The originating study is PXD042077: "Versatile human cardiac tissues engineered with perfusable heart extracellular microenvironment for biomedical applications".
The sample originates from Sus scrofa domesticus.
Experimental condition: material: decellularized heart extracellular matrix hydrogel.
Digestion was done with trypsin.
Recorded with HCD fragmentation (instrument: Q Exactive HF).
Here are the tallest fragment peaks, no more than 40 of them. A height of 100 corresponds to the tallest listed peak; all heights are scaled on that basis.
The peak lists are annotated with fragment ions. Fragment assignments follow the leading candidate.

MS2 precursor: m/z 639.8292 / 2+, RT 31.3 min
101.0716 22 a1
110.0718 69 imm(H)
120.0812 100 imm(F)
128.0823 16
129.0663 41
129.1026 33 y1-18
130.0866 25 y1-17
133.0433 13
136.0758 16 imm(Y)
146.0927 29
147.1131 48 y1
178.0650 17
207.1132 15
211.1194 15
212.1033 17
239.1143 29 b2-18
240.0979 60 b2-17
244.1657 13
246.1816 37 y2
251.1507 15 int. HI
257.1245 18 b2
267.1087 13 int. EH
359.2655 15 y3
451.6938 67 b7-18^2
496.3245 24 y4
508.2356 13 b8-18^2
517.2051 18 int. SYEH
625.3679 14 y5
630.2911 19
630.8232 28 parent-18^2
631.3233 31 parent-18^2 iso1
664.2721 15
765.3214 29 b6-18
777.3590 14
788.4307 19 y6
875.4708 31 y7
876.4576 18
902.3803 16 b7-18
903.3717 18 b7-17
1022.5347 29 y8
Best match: QQFSYEHIVK
Assignment confidence: confident, 99%
Formula: C59H87N15O17
Matched intensity: 78%
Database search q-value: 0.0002
Precursor neutral mass: 1277.644 Da
Order not shown by the fragments: none